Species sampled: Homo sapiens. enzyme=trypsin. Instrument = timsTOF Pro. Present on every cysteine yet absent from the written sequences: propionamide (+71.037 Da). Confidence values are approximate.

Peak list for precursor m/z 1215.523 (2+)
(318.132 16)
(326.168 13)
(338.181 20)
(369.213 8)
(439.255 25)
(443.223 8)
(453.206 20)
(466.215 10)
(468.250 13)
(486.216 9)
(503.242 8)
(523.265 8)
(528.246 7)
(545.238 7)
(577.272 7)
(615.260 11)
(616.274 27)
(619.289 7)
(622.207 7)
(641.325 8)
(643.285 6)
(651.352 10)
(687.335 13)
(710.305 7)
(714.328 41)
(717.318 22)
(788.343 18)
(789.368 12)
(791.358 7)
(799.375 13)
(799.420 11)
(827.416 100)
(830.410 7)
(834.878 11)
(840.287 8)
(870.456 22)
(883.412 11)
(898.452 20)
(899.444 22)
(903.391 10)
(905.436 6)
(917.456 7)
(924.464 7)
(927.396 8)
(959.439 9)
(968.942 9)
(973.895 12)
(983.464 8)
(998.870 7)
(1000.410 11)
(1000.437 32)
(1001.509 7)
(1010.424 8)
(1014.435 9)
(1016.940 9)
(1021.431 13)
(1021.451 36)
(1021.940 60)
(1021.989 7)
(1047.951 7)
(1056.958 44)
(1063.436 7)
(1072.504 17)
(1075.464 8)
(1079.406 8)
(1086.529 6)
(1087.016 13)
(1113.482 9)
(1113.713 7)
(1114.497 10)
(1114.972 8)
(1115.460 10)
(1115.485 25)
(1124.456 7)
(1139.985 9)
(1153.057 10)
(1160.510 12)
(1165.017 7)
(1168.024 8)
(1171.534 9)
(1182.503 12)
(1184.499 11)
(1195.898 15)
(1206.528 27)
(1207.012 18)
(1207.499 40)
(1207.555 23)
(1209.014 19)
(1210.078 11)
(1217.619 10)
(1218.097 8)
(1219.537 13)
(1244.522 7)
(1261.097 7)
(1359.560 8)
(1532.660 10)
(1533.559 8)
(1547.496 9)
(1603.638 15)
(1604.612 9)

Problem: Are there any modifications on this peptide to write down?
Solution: Modifications to report: none.

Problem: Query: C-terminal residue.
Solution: Residue: arginine (R).

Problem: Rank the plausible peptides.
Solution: {"WMAPEVIACDENPDATYDYR": 0.98}

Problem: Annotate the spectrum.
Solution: 318.132 b2 | 338.181 y2 | 439.255 internal PEVI | 453.206 y3 | 486.216 b4 | 615.260 b5 | 616.274 y4 | 714.328 b6 | 717.318 y5 | 788.343 y6 | 799.420 a7 | 827.416 b7 | 870.456 a8 | 898.452 b8 | 903.391 y7 | 1000.437 y8 | 1021.451 y17 2+ | 1047.951 y18-H2O 2+ | 1056.958 y18 2+ | 1072.504 b9 | 1113.482 y19-H2O 2+ | 1114.497 y9 | 1206.528 prec-H2O 2+ | 1207.012 prec-NH3 2+ | 1603.638 y13

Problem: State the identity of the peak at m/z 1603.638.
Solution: For m/z 1603.638, the assignment is y13: the last 13 residues (ACDENPDATYDYR), charge 1+.